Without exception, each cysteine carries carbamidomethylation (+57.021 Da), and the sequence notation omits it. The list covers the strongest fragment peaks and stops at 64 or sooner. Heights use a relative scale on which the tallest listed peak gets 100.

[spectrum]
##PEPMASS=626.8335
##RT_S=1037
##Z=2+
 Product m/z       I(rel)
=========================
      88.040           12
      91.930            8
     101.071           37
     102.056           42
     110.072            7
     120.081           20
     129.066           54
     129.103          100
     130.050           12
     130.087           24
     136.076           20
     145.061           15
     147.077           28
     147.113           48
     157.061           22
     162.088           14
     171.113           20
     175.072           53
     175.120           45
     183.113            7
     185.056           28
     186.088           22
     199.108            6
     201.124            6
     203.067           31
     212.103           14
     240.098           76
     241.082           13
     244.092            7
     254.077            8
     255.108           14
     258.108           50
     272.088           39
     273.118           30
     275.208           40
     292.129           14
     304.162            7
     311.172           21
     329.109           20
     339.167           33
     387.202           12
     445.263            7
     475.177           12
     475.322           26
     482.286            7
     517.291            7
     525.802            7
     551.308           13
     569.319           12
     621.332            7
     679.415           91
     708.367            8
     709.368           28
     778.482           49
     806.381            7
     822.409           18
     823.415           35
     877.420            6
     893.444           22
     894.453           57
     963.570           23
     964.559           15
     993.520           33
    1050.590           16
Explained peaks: 147.113: y1; 275.208: y2; 475.322: y4; 679.415: y6; 778.482: y7; 963.570: y9; 482.286: y9^2; 1050.590: y10; 525.802: y10^2; 569.319: y11^2; 203.067: b2; 475.177: b5; 129.103: y1-H2O; 130.087: y1-NH3; 445.263: y8-NH3^2; 517.291: y10-NH3^2; 185.056: b2-H2O; 272.088: b3-H2O; 329.109: b4-H2O; 88.040: a1; 175.072: a2; 255.108: int SGQ-H2O; 273.118: int SGQ; 292.129: int GFS; 101.071: immonium Q; 120.081: immonium F
Possible identities:
* DSSGQVGFSIKK (very strong)
Explained intensity: 48%
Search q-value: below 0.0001
From protein: Syntenin-2 (Sdcbp2, Q99JZ0)
Residues: 198-209
Order not shown by the fragments: G4-Q5, G7-F8, S9-I10

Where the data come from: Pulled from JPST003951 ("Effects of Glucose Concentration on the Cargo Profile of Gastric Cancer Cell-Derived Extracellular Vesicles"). Species: Mus musculus. Recorded for this sample: strain: GAN-KP gastric cancer cells; material: extracellular vesicles from conditioned medium. The enzyme used for digestion was trypsin. Mass spectrometer used: Q Exactive.